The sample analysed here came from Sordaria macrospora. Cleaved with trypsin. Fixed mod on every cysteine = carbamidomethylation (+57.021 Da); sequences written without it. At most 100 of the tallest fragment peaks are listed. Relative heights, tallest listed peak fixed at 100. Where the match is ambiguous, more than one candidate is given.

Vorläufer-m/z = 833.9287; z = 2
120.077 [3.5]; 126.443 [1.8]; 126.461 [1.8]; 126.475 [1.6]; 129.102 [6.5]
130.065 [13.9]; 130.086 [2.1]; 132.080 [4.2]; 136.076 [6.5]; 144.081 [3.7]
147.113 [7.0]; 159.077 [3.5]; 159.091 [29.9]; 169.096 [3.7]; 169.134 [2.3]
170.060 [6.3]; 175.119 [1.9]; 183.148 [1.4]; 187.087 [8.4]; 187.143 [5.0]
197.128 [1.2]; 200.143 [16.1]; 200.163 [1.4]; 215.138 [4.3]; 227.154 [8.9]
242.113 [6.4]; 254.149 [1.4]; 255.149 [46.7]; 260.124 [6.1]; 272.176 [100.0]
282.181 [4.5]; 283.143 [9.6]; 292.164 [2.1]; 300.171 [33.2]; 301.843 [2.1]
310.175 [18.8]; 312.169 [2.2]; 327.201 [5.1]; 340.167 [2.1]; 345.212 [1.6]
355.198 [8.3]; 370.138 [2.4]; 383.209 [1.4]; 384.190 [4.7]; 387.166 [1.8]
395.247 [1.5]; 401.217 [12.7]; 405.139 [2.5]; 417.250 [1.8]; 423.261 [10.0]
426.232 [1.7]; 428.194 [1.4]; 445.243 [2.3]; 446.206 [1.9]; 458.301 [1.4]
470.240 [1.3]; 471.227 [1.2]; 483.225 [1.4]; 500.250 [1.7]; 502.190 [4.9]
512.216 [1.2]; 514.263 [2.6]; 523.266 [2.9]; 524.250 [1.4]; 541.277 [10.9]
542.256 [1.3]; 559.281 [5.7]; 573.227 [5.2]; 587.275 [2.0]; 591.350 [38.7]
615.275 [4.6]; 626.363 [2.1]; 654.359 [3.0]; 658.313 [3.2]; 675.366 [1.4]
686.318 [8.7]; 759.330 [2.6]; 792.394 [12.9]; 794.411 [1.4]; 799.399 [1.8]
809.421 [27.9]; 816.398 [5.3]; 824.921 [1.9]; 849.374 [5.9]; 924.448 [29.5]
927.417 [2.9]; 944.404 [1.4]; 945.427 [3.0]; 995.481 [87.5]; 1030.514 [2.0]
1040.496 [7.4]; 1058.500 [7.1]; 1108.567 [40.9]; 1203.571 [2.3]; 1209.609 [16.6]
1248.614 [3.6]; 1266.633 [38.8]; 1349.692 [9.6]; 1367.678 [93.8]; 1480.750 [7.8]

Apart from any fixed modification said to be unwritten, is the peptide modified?
Yes. Modification entry: dioxidation on W9.

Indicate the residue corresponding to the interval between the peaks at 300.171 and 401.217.
Here the gap is 101.046, a match for threonine (T) with its residue mass of 101.048.

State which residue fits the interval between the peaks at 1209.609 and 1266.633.
Between the peaks lies a gap of 57.024, matching glycine (G), for which the residue mass is 57.021.

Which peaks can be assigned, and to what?
129.102 y1-H2O+
130.086 y1-NH3+
136.076 immonium Y
147.113 y1+
159.077 int TG
159.091 immonium W
169.096 int PA
187.143 int LT-CO
197.128 int LT-H2O
215.138 int LT
242.113 int TGT-H2O
260.124 int TGT
272.176 a2+
282.181 int PAL
292.164 y2-H2O+
300.171 b2+
310.175 y2+
383.209 b3-H2O+
387.166 int W(+31.99)PA
401.217 b3+
405.139 int ADW(+31.99)
423.261 y3+
445.243 int PALY
500.250 int W(+31.99)PAL
502.190 int ADW(+31.99)P
541.277 b5-H2O+
559.281 b5+
591.350 y5+
654.359 b6-H2O+
792.394 y6-NH3+
809.421 y6+
824.921 prec-H2O++
924.448 y7+
995.481 y8+
1058.500 b9-H2O+
1108.567 y9+
1209.609 y10+
1248.614 y11-H2O+
1266.633 y11+
1367.678 y12+
1480.750 y13+

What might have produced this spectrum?
WLTGTIADW(+31.99)PALYK, 90%